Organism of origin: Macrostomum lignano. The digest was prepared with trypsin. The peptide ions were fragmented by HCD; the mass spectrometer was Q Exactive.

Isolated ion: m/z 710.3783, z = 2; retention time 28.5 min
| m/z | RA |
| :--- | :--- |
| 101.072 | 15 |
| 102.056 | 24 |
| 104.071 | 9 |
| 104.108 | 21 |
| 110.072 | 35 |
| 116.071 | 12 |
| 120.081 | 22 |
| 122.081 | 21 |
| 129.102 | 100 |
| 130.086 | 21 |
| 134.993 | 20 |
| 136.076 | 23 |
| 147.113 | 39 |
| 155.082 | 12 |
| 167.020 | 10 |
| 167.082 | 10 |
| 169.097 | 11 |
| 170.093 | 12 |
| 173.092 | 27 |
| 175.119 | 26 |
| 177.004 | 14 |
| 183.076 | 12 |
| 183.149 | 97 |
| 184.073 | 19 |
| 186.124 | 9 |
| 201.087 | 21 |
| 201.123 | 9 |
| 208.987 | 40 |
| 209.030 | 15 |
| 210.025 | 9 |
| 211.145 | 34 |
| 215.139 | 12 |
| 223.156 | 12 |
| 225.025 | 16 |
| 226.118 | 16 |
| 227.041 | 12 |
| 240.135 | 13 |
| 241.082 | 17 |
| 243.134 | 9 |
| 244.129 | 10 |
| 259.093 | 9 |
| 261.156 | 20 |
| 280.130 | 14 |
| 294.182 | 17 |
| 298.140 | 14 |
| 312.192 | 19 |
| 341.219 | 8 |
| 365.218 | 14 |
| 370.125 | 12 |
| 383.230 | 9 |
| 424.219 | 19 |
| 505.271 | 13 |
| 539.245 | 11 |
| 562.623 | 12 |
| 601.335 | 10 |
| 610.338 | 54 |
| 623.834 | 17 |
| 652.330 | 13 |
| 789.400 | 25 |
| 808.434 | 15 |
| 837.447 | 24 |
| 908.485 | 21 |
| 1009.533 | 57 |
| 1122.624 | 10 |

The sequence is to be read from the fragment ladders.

Precursor: m/z 710.3783; charge: 2+; neutral mass: 1418.742 Da.

In the y series, reading runs from the C-terminus and begins at water plus a proton (19.018):
y1 147.113: +128.095 = K
y2 261.156: +114.043 = N
y3 424.219: +163.063 = Y
y4 539.245: +115.026 = D
y5 652.330: +113.085 = L/I
y7 837.447: +185.117 = perhaps G + K (order unknown)
y8 908.485: +71.038 = A
y9 1009.533: +101.048 = T
y10 1122.624: +113.091 = L/I
The last y ion falls 297.13 short of MH+, which corresponds to a stretch that the mass alone does not identify

Starting from a proton (1.007), the b series reads from the N-terminus:
b2 201.087: +200.080 = perhaps A + E (order unknown)
b3 298.140: +97.053 = P

What the steps support is (200.080 Da)PLTA(185.117 Da)LDYNK; they leave the rest open. Any L could be I.

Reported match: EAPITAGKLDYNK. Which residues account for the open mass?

200.080 Da is EA, whose residues add up to 200.080.
185.117 Da is GK, whose residues add up to 185.116.
Whole peptide: calculated 1418.741 Da, measured 1418.742.

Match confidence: 99%
Peak assignments: 147.113 -> y1 | 261.156 -> y2 | 424.219 -> y3 | 539.245 -> y4 | 652.330 -> y5 | 837.447 -> y7 | 908.485 -> y8 | 1009.533 -> y9 | 505.271 -> y9++ | 1122.624 -> y10 | 610.338 -> y11++ | 201.087 -> b2 | 298.140 -> b3 | 129.102 -> y1-H2O | 130.086 -> y1-NH3 | 244.129 -> y2-NH3 | 601.335 -> y11-H2O++ | 183.076 -> b2-H2O | 280.130 -> b3-H2O | 102.056 -> a1 | 173.092 -> a2 | 294.182 -> internal-PIT-H2O | 312.192 -> internal-PIT | 383.230 -> internal-APIT | 136.076 -> Y immonium